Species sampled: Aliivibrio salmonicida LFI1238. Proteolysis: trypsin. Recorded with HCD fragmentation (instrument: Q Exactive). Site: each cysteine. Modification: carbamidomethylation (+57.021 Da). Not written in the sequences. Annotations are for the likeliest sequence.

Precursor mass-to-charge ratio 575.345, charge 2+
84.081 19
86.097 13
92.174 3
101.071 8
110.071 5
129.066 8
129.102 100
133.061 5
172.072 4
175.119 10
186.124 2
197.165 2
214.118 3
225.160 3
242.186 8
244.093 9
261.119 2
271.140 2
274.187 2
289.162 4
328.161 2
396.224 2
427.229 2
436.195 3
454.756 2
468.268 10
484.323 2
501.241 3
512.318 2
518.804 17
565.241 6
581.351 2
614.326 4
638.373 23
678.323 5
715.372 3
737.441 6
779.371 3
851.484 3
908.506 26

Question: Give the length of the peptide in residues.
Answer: 11 residues.

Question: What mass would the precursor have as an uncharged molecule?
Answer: 1148.675 Da, obtained as 2 × (m/z − 1.00728).

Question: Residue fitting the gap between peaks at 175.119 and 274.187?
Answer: Delta = 99.068; match: valine (V) (residue mass 99.068).

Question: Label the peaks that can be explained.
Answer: 175.119 [y1 +R]; 274.187 [y2 +V]; 468.268 [y4 +GH]; 581.351 [y5 +I]; 638.373 [y6 +G]; 737.441 [y7 +V]; 851.484 [y8 +N]; 908.506 [y9 +G]; 454.756 [y9^2]; 518.804 [y10^2 +K]; 242.186 [b2 +LK]; 512.318 [b5 +GNV]; 225.160 [b2-17]; 396.224 [b4-17]; 484.323 [a5]; 271.140 [internal-GNV]; 328.161 [internal-GNVG]; 84.081 [imm(K-17)]; 86.097 [imm(L/I)]; 110.071 [imm(H)]

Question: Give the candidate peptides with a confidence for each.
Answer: LKGNVGIGHVR
Certainty: 99%
Further peaks fit a co-eluting peptide: GADQTLEM[Oxidation]GGR (2+), giving 129.066 [b2]; 244.093 [b3]; 289.162 [y3]; 436.195 [y4]; 565.241 [y5]; 678.323 [y6]; 779.371 [y7]